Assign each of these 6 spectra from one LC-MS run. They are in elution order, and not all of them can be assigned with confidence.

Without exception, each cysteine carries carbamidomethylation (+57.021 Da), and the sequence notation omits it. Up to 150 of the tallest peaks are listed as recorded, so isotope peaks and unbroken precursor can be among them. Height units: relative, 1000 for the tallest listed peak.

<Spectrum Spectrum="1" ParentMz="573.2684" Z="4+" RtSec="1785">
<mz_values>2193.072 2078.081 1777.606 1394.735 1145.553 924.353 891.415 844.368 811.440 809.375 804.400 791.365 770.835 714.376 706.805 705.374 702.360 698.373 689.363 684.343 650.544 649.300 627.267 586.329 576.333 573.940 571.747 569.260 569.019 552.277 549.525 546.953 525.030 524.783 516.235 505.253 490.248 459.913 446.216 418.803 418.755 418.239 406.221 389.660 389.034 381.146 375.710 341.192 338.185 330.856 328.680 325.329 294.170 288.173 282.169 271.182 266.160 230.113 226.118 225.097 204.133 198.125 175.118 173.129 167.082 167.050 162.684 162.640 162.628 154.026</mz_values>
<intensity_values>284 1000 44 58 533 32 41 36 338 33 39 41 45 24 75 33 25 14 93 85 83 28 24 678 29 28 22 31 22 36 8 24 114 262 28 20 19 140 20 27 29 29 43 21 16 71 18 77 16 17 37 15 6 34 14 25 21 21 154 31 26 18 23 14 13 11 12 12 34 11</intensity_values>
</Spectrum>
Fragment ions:
y2: 204.133
b2: 266.160
y3: 341.192
b6²⁺: 375.710
y8²⁺: 446.216
b4: 490.248
parent-NH3⁴⁺: 569.019
y13²⁺: 770.835
y7: 804.400
y14²⁺: 844.368
y8: 891.415
Plausible peptides:
1. KHSHLFEDFEESGYKDHGK: 0.90
Matched intensity: 7%

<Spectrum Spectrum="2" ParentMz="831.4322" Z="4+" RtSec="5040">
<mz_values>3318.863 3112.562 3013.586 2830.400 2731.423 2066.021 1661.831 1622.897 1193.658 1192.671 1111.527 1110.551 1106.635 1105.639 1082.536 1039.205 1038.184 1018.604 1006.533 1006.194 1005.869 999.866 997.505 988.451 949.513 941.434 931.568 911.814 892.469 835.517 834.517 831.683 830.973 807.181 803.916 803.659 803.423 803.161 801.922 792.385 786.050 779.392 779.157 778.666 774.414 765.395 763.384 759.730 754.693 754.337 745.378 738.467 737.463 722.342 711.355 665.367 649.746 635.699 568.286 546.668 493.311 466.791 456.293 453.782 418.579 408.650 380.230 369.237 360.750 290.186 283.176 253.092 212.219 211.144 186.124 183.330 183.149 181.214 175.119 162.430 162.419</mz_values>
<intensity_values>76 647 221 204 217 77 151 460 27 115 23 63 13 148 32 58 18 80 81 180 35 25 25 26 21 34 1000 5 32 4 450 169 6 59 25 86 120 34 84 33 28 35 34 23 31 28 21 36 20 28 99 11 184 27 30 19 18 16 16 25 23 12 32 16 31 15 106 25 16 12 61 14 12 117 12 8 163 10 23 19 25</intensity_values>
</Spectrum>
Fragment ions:
y1: 175.119
a2: 183.149
GK internal: 186.124
b2: 211.144
PGK internal: 283.176
b3-H2O: 290.186
y7²⁺: 369.237
PPGK internal: 380.230
y4: 456.293
b5: 493.311
y13²⁺: 665.367
y7: 737.463
y7 M+1: 738.467
b16-H3PO4²⁺: 801.922
y31⁴⁺: 803.161
y8: 834.517
y8 M+1: 835.517
y9: 931.568
b19²⁺: 997.505
y10: 1018.604
y30³⁺: 1038.184
y11: 1105.639
y11 M+1: 1106.635
y12: 1192.671
y16: 1622.897
y27: 2830.400
y30: 3112.562
Plausible peptides:
1. LPPGKPSAGDVNRPFS[Phospho]PPVHSSSPPPLAPLAR: 0.70
2. LPPGKPS[Phospho]AGDVNRPFSPPVHSSSPPPLAPLAR: 0.20
The site of the modification is ambiguous.

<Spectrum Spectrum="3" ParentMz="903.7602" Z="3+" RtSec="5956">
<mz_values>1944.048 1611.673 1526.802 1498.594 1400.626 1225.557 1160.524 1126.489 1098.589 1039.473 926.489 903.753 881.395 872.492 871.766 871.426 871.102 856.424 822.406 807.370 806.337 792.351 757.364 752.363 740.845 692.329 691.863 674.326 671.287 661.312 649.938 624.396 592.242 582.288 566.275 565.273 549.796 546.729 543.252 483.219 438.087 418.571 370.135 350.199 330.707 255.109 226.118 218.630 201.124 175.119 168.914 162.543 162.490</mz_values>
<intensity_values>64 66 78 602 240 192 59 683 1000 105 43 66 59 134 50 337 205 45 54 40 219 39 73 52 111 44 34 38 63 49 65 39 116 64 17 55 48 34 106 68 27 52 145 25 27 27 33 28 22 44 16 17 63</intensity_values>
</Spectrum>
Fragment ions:
y1: 175.119
b6²⁺: 350.199
b10-H3PO4²⁺: 543.252
y10²⁺: 549.796
b10²⁺: 592.242
b13-H3PO4²⁺: 757.364
b13²⁺: 806.337
parent-H3PO4³⁺: 871.102
y8: 872.492
parent³⁺: 903.753
y10: 1098.589
b12-H3PO4: 1400.626
b12: 1498.594
y13: 1526.802
b13: 1611.673
Plausible peptides:
1. TLGRRDSS[Phospho]DDWEIPEGQITLGQR: 0.45
2. TLGRRDS[Phospho]SDDWEIPEGQITLGQR: 0.40
3. T[Phospho]LGRRDSSDDWEIPEGQITLGQR: 0.05
The site of the modification is ambiguous.

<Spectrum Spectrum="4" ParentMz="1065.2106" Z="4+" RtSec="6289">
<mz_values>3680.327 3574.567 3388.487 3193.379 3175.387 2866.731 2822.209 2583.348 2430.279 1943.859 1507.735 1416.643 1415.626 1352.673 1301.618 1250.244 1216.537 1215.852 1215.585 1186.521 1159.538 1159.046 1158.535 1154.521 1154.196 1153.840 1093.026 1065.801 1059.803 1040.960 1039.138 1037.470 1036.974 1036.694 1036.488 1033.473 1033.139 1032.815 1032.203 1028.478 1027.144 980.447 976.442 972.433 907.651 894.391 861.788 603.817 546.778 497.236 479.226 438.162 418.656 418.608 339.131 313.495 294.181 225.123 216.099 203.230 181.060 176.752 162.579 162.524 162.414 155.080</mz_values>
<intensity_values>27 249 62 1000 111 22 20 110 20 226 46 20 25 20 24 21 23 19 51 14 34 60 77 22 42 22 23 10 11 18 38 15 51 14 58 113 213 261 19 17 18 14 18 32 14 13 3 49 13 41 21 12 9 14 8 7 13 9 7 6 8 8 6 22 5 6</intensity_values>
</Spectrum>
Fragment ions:
b2-H2O: 225.123
y2: 294.181
b5-H2O: 497.236
y18²⁺: 972.433
y19²⁺: 1036.488
y20²⁺: 1093.026
y21²⁺: 1158.535
y21²⁺ M+1: 1159.046
y21²⁺ M+2: 1159.538
y32³⁺: 1186.521
y18: 1943.859
y31-H3PO4: 3388.487
y33-H3PO4: 3574.567
Plausible peptides:
1. ELGNTADAS[Phospho]DEDEETTALMIKPGSGSSANEEKENESFFK: 0.20
2. ELGNT[Phospho]ADASDEDEETTALMIKPGSGSSANEEKENESFFK: 0.15
3. ELGNTADASDEDEETT[Phospho]ALMIKPGSGSSANEEKENESFFK: 0.10
4. ELGNTADASDEDEET[Phospho]TALMIKPGSGSSANEEKENESFFK: 0.10
5. another sequence or form: 0.45
The site of the modification is ambiguous.

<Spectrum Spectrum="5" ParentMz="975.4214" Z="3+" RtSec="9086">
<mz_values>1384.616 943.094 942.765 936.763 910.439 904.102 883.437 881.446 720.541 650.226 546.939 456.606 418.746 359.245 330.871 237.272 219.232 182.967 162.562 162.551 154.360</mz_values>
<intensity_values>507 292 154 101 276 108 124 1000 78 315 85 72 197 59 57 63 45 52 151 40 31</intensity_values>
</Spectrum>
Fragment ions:
y3: 359.245
y7: 881.446
parent-H3PO4³⁺: 942.765
parent-H3PO4³⁺ M+1: 943.094
y11: 1384.616
Plausible peptides:
1. S[Phospho]ASDIKSLGS[Phospho]PSHLSWDDPFYDIAR: 0.15
2. SASDIKSLGS[Phospho]PS[Phospho]HLSWDDPFYDIAR: 0.10
3. SASDIKS[Phospho]LGS[Phospho]PSHLSWDDPFYDIAR: 0.10
4. SAS[Phospho]DIKSLGS[Phospho]PSHLSWDDPFYDIAR: 0.10
5. another sequence or form: 0.55
The site of the modification is ambiguous.

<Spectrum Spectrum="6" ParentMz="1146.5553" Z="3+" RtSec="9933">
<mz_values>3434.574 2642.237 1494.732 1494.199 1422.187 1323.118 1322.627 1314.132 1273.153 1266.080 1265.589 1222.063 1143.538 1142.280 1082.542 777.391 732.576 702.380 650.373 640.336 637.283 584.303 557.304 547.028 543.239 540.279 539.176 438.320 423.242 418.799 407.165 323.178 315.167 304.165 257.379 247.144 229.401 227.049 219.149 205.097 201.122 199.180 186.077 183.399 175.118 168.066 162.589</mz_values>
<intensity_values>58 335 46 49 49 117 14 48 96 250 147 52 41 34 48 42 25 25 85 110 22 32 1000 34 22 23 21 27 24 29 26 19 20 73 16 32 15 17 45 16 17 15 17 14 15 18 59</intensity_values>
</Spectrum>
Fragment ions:
y1: 175.118
SI internal: 201.122
FG internal: 205.097
a2: 219.149
b2: 247.144
b3: 304.165
SNL internal: 315.167
y5-NH3: 540.279
y5: 557.304
y6-H3PO4: 640.336
b8-H2O: 777.391
b11: 1082.542
y23²⁺: 1222.063
y24²⁺: 1265.589
y25-H3PO4²⁺: 1273.153
y27²⁺: 1422.187
y29²⁺: 1494.199
Plausible peptides:
1. VFGFGSSILSSASNLISSAVQDESSTKT[Phospho]PPTSR: 0.45
2. VFGFGSSILSSASNLISSAVQDESS[Phospho]TKTPPTSR: 0.10
3. VFGFGSSILSSASNLISSAVQDES[Phospho]STKTPPTSR: 0.10
4. VFGFGSSILSSASNLISSAVQDESST[Phospho]KTPPTSR: 0.05
5. another sequence or form: 0.30
The site of the modification is ambiguous.

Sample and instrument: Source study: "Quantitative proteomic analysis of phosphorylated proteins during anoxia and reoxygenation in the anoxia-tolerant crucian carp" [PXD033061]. This sample is of Carassius carassius origin. Conditions of this sample: material: brain; extract: phosphopeptides (TiO2 enrichment). Proteins were proteolysed with trypsin. Spectra were acquired on Q Exactive.